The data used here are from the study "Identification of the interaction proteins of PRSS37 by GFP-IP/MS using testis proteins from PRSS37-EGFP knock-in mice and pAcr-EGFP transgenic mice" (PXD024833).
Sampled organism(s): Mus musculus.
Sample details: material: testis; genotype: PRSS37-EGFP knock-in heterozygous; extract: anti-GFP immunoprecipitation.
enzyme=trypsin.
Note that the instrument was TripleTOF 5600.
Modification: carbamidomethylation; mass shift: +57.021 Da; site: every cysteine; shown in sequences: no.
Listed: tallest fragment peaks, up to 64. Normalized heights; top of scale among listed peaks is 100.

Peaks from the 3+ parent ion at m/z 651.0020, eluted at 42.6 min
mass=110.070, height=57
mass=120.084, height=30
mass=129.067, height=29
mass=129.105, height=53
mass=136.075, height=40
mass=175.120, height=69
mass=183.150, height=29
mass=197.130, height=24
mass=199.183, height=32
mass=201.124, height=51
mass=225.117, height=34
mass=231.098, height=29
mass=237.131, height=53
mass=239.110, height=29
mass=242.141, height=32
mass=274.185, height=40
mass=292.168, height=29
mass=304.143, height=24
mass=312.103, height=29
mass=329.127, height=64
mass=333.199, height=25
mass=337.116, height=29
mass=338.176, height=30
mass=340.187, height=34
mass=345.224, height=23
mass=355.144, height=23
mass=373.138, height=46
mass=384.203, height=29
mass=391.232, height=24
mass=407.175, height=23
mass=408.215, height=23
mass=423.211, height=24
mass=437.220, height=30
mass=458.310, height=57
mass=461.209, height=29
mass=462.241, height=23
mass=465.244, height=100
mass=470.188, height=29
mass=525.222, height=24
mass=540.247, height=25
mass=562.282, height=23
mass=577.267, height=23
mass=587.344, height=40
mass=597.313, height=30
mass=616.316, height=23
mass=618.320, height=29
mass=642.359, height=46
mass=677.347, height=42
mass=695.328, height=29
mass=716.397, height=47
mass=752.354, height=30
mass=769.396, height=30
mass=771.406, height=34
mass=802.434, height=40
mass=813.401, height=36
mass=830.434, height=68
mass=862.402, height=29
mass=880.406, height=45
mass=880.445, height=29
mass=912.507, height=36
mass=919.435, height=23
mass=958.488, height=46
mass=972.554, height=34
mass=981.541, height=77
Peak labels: [(110.070, "immonium H"), (175.120, "y1"), (201.124, "a2"), (345.224, "y3"), (458.310, "y4"), (465.244, "b4"), (587.344, "y5"), (695.328, "b6"), (716.397, "y6"), (752.354, "b7"), (813.401, "y7-NH3"), (830.434, "y7"), (862.402, "b8-H2O"), (880.406, "b8"), (880.445, "b16-NH3++"), (958.488, "y8")]
Sequence: DLVHTEGQLQNEEIVAR [0.99]
Calculated monoisotopic mass: 1949.9807 Da
Error: +1.8 ppm
Intensity explained: 33%
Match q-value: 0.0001
Protein: Intraflagellar transport protein 25 homolog (Ift25, Q9D6H2)
Location: 92-108
Organism: Mus musculus
Precursor neutral mass: 1949.984 Da
Order not fixed by the main ion series: D1-H4, T5-E6, V15-A16